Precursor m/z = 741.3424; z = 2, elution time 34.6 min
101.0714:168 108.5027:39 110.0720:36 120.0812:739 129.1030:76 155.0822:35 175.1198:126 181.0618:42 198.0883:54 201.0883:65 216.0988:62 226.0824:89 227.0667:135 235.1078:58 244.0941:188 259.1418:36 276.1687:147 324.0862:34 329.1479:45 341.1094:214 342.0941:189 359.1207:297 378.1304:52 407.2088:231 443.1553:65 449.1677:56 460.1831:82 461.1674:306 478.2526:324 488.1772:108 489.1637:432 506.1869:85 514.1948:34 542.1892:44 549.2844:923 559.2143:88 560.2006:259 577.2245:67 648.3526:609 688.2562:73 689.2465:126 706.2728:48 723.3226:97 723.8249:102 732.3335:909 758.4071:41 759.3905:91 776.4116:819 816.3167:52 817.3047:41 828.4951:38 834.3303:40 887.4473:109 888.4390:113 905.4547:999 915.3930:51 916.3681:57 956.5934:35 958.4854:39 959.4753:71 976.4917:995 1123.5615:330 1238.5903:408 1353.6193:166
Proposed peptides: {"QDDFAEQVAAMT(fo)K": "strong, 85%", "something unlisted": "very weak, 15%"}
Modified residues: formylation on T12 | Molecular formula: C62H96N16O24S | Matched intensity: 83% | Measured neutral mass: 1480.670 Da | Order not shown by the fragments: A9-K13
Fragment annotation:
y5 549.2844
y6 +V 648.3526
y7 +Q 776.4116
y8 +E 905.4547
y9 +A 976.4917
y10 +F 1123.5615
y11 +D 1238.5903
y12 +D 1353.6193
b2 +QD 244.0941
b3 +D 359.1207
b4 +F 506.1869
b5 +A 577.2245
b6 +E 706.2728
b7 +Q 834.3303
y1-H2O 129.1030
y7-H2O 758.4071
y7-NH3 759.3905
y8-H2O 887.4473
y8-NH3 888.4390
y9-H2O 958.4854
y9-NH3 959.4753
b2-H2O 226.0824
b2-NH3 227.0667
b3-H2O 341.1094
b3-NH3 342.0941
b4-H2O 488.1772
b4-NH3 489.1637
b5-H2O 559.2143
b5-NH3 560.2006
b6-H2O 688.2562
b6-NH3 689.2465
b7-H2O 816.3167
b7-NH3 817.3047
b8-H2O 915.3930
b8-NH3 916.3681
a1 101.0714
a2 216.0988
p-H2O++ 732.3335
int(AE) 201.0883
int(AEQ) 329.1479
imm(F) 120.0812

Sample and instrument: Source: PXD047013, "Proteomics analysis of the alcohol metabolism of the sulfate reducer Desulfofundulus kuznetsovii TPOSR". The material is from Desulfofundulus sp. TPOSR. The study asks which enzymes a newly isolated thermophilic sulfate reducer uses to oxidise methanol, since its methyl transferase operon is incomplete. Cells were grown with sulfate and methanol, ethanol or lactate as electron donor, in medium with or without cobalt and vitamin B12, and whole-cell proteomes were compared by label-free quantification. Recorded for this sample: strain: TPOSR (DSM 110707); genome: GCF_011393055.1; material: cells; treatment: lactate (20 mM) as electron donor; time: mid-exponential phase. Enzyme: trypsin. These are HCD spectra acquired on Orbitrap Exploris 480.